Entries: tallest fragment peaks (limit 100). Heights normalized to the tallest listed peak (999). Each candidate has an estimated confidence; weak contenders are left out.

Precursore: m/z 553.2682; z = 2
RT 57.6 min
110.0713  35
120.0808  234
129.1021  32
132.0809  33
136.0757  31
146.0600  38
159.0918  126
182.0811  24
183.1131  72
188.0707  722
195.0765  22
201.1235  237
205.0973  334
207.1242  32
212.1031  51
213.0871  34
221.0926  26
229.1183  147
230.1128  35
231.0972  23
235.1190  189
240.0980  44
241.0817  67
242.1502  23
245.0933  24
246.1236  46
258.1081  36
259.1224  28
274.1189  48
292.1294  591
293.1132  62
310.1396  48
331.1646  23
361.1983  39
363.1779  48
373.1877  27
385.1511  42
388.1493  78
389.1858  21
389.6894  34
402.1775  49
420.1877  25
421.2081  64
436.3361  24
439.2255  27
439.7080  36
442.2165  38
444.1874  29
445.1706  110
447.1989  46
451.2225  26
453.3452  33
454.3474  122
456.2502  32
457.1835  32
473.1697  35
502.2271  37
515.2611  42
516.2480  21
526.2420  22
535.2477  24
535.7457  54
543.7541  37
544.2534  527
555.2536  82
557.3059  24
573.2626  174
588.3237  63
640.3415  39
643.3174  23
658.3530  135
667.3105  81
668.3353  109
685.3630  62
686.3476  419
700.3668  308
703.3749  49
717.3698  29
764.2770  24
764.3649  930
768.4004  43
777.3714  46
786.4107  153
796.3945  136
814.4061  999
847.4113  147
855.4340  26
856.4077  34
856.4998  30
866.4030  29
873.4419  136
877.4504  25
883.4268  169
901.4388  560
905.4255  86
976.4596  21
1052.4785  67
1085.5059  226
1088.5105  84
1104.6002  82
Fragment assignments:
- y(1), 205.0973
- y(2), 292.1294
- y(3), 420.1877
- b(3), 373.1877
- b(4), 502.2271
- b(5), 573.2626
- b(6), 686.3476
- b(7), 814.4061
- b(8), 901.4388
- b(8)++, 451.2225
- y(2)-H2O, 274.1189
- y(3)-H2O, 402.1775
- y(4)-H2O, 515.2611
- y(4)-NH3, 516.2480
- b(5)-H2O, 555.2536
- b(6)-H2O, 668.3353
- b(7)-H2O, 796.3945
- b(8)-H2O, 883.4268
- b(8)-H2O++, 442.2165
- a(6), 658.3530
- a(7), 786.4107
- a(8), 873.4419
- int LQ, 242.1502
- Imm-W, 159.0918
Assignment: ESREALQSW (prob. 99%)
PTMs: none; Calculated monoisotopic mass: 1104.5200 Da; Intensity explained: 41%; Backbone bonds with an ion: 6 of 8; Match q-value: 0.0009; Source protein: Rhotekin (RTKN, Q9BST9); Protein positions: 399-407; Taxon: Homo sapiens; Observed mass: 1104.522 Da

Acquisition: Sample organism: Homo sapiens. Conditions of this sample: material: primary tumor tissue (large intestine); clinical group: colorectal adenocarcinoma; extract: HLA class I peptides (W6/32 immunoprecipitation). Enzyme: none (no digestion step). Instrument of acquisition: Orbitrap Ascend.